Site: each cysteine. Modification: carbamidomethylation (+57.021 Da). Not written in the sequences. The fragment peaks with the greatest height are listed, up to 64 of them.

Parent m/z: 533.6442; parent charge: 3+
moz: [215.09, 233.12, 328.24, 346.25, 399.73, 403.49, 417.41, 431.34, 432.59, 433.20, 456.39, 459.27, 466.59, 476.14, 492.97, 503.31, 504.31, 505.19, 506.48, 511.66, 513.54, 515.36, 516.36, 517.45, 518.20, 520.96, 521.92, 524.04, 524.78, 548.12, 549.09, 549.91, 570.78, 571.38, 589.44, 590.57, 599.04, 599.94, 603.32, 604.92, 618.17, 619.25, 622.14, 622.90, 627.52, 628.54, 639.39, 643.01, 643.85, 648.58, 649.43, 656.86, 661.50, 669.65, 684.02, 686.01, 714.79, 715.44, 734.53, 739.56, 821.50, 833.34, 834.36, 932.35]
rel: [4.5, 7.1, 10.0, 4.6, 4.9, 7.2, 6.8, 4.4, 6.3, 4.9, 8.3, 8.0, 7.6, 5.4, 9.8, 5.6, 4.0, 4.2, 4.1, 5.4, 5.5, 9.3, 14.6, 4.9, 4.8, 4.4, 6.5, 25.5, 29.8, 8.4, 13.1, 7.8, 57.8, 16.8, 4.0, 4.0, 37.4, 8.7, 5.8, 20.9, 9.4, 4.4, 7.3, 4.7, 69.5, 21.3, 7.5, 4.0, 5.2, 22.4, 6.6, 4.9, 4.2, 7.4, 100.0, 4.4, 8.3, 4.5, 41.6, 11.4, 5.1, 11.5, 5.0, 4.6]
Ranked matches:
- MTILGAPAVEEVIKK	near certain
PTMs: none; Chemical formula: C72H127N17O21S; Monoisotopic mass: 1597.9113 Da; Matched intensity: 42%; Observed mass: 1597.911 Da
Identified fragments:
y11++ 570.78
y12++ 627.52
y13++ 684.02
y13+++ 456.39
y14++ 734.53
b2 233.12
b3 346.25
b4 459.27
b5 516.36
b2-H2O 215.09
b3-H2O 328.24
b5 iso1 517.45

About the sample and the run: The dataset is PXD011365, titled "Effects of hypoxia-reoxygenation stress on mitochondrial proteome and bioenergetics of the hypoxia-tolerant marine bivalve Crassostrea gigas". The sample was prepared from Magallana gigas. Conditions of this sample: material: gill mitochondria; extract: phosphoprotein-enriched mitochondrial proteins. Digest: trypsin. Fragment m/z values are accurate only to about 0.5.